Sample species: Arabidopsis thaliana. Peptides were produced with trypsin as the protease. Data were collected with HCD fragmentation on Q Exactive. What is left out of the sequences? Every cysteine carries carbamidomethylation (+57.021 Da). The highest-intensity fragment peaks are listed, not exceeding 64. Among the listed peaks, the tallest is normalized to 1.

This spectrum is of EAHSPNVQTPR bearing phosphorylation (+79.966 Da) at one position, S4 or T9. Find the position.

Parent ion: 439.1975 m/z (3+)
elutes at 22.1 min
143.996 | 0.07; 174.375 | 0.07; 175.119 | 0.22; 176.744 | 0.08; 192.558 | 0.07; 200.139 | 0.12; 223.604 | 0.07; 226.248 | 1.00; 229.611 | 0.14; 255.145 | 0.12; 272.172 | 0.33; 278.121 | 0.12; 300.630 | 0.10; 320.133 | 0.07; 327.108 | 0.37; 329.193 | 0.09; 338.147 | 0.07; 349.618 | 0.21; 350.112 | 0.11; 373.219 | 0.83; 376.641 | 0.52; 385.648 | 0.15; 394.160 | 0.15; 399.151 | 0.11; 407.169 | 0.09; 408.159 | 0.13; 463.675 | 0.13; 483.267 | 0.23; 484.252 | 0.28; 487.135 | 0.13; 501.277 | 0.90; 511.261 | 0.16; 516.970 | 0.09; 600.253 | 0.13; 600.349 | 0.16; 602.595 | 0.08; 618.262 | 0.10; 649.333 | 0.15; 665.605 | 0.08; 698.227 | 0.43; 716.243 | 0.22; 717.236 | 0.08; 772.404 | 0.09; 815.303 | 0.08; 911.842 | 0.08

Position of the modification: S4. Written out: EAHS[Phospho]PNVQTPR. y3 at 373.219, y4 at 501.277 and b6 at 716.243 can be matched with the modification on S4, but not with it on T9.

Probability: 0.99
Interpreted peaks: y1 (175.119); y2-17 (255.145); y2 (272.172); b3-18 (320.133); b3 (338.147); b6-18^2+ (349.618); b6-17^2+ (350.112); y3 (373.219); b7-18^2+ (399.151); b4-98 (407.169); b7^2+ (408.159); b8-17^2+ (463.675); y4-18 (483.267); y4-17 (484.252); b4-18 (487.135); y4 (501.277); y5 (600.349); b6-98 (618.262); b6-18 (698.227); b6 (716.243); b7 (815.303)